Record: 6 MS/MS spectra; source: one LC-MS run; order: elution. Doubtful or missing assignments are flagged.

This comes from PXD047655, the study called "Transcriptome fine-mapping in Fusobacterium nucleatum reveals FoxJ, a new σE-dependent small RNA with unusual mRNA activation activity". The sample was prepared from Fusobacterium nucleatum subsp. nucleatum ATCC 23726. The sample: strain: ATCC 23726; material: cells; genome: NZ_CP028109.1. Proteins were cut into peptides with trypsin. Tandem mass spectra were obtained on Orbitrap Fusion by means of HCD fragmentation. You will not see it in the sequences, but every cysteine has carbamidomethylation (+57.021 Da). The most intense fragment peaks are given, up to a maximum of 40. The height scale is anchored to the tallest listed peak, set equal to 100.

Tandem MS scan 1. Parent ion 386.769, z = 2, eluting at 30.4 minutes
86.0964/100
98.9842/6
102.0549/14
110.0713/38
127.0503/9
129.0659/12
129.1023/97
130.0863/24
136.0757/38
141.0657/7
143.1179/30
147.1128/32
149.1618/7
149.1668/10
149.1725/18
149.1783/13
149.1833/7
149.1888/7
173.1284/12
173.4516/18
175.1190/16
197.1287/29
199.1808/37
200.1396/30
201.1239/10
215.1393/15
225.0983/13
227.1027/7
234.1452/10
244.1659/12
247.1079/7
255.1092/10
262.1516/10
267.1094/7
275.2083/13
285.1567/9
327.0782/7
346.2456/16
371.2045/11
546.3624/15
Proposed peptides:
#1 IITVAKK, probability 0.65
Ions assigned:
147.1128  y_1
275.2083  y_2
346.2456  y_3
546.3624  y_5
129.1023  y_1-18
130.0863  y_1-17
199.1808  a_2
86.0964  L/I immonium

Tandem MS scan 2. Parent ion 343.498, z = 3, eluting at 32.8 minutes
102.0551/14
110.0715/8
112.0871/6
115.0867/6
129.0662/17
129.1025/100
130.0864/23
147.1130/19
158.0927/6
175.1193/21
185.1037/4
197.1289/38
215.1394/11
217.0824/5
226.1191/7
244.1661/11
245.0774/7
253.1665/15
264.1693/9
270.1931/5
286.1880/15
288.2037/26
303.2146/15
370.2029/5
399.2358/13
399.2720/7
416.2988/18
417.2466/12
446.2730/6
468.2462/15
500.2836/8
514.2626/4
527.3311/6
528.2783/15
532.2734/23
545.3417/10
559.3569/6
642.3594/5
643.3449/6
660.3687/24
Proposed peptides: unknown

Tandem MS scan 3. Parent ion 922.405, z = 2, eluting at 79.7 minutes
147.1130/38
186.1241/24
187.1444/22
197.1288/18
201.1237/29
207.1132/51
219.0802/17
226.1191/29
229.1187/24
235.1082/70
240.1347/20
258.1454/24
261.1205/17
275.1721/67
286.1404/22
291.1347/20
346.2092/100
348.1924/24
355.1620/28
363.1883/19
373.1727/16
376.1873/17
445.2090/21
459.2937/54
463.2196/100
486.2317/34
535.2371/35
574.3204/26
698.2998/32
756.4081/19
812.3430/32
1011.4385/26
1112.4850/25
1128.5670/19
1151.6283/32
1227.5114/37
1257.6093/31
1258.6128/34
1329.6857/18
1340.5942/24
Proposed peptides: no peptide assigned

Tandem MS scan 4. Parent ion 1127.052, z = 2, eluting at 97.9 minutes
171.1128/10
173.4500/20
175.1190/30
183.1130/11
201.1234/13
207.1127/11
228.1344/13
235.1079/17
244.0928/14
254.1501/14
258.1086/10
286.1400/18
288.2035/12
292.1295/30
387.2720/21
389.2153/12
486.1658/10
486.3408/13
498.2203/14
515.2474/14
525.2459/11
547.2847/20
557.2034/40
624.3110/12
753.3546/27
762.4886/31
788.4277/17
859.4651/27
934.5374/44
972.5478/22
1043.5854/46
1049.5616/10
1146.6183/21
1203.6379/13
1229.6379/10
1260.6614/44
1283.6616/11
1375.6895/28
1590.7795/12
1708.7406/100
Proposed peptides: no reliable match

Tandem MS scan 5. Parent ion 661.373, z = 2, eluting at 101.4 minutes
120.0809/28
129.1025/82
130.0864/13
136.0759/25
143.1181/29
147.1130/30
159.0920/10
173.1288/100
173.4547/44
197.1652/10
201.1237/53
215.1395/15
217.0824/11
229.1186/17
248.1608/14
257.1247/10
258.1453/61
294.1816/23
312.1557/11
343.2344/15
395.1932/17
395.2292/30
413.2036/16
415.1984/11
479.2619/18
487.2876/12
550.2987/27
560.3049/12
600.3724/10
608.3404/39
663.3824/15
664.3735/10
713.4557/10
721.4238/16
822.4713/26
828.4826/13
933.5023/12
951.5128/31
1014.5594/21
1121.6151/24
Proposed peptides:
#1 EKITLENTVFK, probability 0.85
Ions assigned:
147.1130  y_1
294.1816  y_2
608.3404  y_5
951.5128  y_8
258.1453  b_2
129.1025  y_1-18
130.0864  y_1-17
933.5023  y_8-18
343.2344  a_3
120.0809  F immonium

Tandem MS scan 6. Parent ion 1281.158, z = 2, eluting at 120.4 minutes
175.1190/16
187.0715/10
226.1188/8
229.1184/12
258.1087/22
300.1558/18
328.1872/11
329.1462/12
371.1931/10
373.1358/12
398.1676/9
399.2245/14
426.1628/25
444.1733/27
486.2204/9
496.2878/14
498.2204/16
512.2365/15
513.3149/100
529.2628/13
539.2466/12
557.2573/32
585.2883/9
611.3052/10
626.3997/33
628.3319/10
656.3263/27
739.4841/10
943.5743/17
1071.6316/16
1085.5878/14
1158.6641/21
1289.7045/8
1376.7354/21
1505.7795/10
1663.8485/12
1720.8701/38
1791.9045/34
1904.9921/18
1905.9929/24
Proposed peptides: no peptide assigned
Part of the spectrum fits: AGEADLVIAGGTESMSGAGFILPGAIR [z=2] - y_1 175.1190, b_3 258.1087, b_4 329.1462, b_5 444.1733, y_5 513.3149, b_6 557.2573, y_6 626.3997, b_7 656.3263, y_7 739.4841, y_9 943.5743, y_11 1071.6316, y_12 1158.6641, y_13 1289.7045, y_14 1376.7354, y_15 1505.7795, y_17 1663.8485, y_18 1720.8701, y_19 1791.9045, y_20 1904.9921